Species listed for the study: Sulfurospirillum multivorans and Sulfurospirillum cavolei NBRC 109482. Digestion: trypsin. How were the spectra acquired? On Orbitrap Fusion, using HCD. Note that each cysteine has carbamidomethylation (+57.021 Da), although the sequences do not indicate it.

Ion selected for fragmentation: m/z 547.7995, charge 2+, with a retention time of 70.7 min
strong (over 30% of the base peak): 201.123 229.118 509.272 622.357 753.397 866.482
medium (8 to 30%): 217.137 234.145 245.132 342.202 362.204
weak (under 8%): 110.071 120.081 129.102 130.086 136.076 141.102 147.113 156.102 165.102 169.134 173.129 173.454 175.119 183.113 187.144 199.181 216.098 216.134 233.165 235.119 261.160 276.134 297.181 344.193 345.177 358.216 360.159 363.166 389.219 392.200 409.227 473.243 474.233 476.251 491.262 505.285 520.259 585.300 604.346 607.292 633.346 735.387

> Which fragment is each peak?
147.11,y1
234.15,y2
362.20,y3
509.27,y4
622.36,y5
753.40,y6
866.48,y7
229.12,b2
342.20,b3
473.24,b4
129.10,y1-H2O
130.09,y1-NH3
216.13,y2-H2O
344.19,y3-H2O
345.18,y3-NH3
491.26,y4-H2O
604.35,y5-H2O
735.39,y6-H2O
201.12,a2
216.10,internal-QS
217.14,internal-LM-CO
233.17,internal-IF-CO
245.13,internal-LM
261.16,internal-IF
276.13,internal-FQ
358.22,internal-ILM
363.17,internal-FQS
389.22,internal-IFQ
392.20,internal-MIF
476.25,internal-IFQS
505.29,internal-LMIF
520.26,internal-MIFQ
120.08,imm F

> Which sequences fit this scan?
DILMIFQSK - confident

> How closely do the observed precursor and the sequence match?
With a calculated m/z of 547.7994, the error comes to +0.3 ppm.

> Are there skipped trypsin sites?
No.

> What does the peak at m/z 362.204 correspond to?
Ion y3 is the peak at m/z 362.204: the last 3 residues (QSK), charge 1+.